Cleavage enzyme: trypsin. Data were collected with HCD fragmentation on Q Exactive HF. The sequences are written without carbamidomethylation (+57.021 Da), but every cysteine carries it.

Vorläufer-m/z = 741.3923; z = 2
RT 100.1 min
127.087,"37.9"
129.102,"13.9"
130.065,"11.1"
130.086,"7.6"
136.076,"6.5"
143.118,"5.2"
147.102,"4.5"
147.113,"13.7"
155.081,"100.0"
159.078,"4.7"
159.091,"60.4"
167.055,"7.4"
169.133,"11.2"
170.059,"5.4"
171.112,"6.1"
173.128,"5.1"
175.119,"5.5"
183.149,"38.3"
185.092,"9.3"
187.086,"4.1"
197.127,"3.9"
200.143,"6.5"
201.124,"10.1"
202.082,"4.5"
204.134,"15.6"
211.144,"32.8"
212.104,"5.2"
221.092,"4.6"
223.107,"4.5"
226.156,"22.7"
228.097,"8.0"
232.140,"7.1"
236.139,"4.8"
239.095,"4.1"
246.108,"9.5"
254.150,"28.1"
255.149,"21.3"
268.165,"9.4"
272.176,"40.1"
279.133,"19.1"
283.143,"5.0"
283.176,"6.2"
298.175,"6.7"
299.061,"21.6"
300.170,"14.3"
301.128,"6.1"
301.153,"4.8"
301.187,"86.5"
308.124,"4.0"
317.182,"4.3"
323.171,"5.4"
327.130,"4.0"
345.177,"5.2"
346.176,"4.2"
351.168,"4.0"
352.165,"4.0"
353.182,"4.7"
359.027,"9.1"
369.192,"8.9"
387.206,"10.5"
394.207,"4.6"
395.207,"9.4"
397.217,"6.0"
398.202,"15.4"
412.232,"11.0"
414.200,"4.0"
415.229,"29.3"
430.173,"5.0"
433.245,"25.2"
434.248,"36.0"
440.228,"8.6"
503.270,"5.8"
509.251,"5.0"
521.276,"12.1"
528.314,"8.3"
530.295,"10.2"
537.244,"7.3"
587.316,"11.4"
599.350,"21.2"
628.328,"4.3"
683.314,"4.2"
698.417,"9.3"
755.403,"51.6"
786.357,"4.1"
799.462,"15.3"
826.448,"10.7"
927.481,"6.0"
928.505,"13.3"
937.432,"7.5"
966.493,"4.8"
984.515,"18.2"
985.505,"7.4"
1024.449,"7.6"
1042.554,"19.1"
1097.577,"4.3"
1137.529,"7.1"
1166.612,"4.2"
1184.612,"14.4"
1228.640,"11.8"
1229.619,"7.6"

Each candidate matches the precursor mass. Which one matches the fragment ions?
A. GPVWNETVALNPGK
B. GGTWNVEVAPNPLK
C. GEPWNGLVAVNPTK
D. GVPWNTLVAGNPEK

A.

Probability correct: 99%
Marked peaks: 127.087 (a2+), 129.102 (y1-H2O+), 130.086 (y1-NH3+), 143.118 (int. VA-CO), 147.113 (y1+), 155.081 (b2+), 159.091 (imm W), 169.133 (int. PV-CO), 171.112 (int. VA), 173.128 (int. TV-CO), 197.127 (int. PV), 201.124 (int. TV), 204.134 (y2+), 212.104 (int. NP), 226.156 (a3+), 236.139 (b3-H2O+), 254.150 (b3+), 283.176 (y3-H2O+), 301.128 (int. WN), 301.187 (y3+), 397.217 (y4-H2O+), 398.202 (y4-NH3+), 412.232 (a4+), 415.229 (y4+), 430.173 (int. WNE), 440.228 (b4+), 528.314 (y5+), 537.244 (b5-NH3+), 599.350 (y6+), 683.314 (b6+), 698.417 (y7+), 799.462 (y8+), 928.505 (y9+), 937.432 (b9-NH3+), 1042.554 (y10+), 1228.640 (y11+)